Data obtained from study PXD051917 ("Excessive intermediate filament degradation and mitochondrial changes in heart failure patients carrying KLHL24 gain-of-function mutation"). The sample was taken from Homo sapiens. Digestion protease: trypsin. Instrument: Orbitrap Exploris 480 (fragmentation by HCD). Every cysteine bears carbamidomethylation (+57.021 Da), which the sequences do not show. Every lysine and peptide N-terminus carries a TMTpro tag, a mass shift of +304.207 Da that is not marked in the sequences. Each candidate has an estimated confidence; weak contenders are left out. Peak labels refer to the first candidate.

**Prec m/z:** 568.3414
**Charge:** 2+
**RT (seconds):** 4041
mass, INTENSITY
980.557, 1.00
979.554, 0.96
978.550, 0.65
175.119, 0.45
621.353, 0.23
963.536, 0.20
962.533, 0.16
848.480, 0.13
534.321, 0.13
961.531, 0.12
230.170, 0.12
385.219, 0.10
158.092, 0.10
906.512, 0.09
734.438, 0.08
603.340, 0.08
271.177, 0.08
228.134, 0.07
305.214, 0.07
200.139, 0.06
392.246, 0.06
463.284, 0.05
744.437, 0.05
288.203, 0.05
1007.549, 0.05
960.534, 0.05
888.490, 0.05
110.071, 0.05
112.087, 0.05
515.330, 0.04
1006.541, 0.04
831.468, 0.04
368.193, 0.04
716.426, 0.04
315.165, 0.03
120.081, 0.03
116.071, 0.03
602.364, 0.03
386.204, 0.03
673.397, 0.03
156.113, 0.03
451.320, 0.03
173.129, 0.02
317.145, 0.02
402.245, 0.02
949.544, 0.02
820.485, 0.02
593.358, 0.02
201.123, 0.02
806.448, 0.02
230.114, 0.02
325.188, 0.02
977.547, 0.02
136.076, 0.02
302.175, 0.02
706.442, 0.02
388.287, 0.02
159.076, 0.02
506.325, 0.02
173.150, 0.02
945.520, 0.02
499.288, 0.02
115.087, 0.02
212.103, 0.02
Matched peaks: y1 175.119, y3 402.245, y4 515.330, y6 673.397, b2 463.284, b4 621.353, b5 734.438, y1-NH3 158.092, y3-NH3 385.219, b4-H2O 603.340, b5-H2O 716.426, a4 593.358, a5 706.442, imm(R-NH3) 112.087, intact tag 305.214
Potential peptides:
* TGSALVQR, 60%
* TGASLVQR, 25%
Two adjacent residues could be the other way round.
Measured neutral mass: 1134.668 Da